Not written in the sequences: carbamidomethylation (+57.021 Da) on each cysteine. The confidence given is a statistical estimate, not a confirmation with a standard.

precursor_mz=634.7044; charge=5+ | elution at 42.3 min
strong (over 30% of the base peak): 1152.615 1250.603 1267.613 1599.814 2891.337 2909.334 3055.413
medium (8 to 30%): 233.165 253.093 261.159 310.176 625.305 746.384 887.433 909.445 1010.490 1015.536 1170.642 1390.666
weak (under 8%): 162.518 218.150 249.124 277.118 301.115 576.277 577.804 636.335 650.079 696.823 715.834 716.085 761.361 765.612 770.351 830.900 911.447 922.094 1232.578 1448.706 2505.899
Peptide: LFENEKESEDKEDKPQNVTYLGHEYK
Confidence: 0.90
Calculated monoisotopic mass: 3168.4888 Da | Precursor error: -1.0 ppm | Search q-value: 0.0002 | From protein: LOW QUALITY PROTEIN: microtubule-associated protein 1A-like (LOC113106275, A0A6P6PRR7) | Neutral mass: 3168.486 Da | Order not shown by the fragments: L1-F2, N4-K14, P15-V18, L21-G22, H23-E24, Y25-K26
Peak annotations:
- 233.165: a2
- 261.159: b2
- 310.176: y2
- 576.277: y4
- 746.384: y6
- 909.445: y7
- 1010.490: y8
- 1390.666: y23 2+
- 1448.706: y12
- 2891.337: y24-H2O
- 2909.334: y24

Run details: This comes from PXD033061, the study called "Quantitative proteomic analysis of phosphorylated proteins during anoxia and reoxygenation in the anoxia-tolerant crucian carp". The origin of the sample is Carassius carassius. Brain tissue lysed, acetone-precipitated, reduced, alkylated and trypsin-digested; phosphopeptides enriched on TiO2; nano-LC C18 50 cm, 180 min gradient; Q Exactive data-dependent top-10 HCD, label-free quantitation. Sample conditions: material: brain; extract: phosphopeptides (TiO2 enrichment). Protein cleavage by trypsin. For these measurements the instrument was Q Exactive.